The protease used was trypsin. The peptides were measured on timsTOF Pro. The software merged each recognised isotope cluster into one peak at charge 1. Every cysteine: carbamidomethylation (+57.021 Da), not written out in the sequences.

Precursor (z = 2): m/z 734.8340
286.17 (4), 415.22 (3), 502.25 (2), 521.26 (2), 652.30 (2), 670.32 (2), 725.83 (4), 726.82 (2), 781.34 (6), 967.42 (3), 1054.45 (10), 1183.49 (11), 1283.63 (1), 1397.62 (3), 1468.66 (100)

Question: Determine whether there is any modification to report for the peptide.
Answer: Reportable modification: yes; hydroxyisobutyrylation on K2.

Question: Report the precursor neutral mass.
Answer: It comes to 1467.653 Da, via (m/z − 1.00728) × 2.

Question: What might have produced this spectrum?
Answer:
1. AK(+86.04)ESWEMSSAEK (prob. 0.90)

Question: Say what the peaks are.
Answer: 286.17 (b(2)) | 415.22 (b(3)) | 502.25 (b(4)) | 521.26 (y(5)) | 652.30 (y(6)) | 670.32 (b(5)-H2O) | 725.83 (p-H2O++) | 781.34 (y(7)) | 967.42 (y(8)) | 1054.45 (y(9)) | 1183.49 (y(10)) | 1397.62 (y(11)) | 1468.66 (p)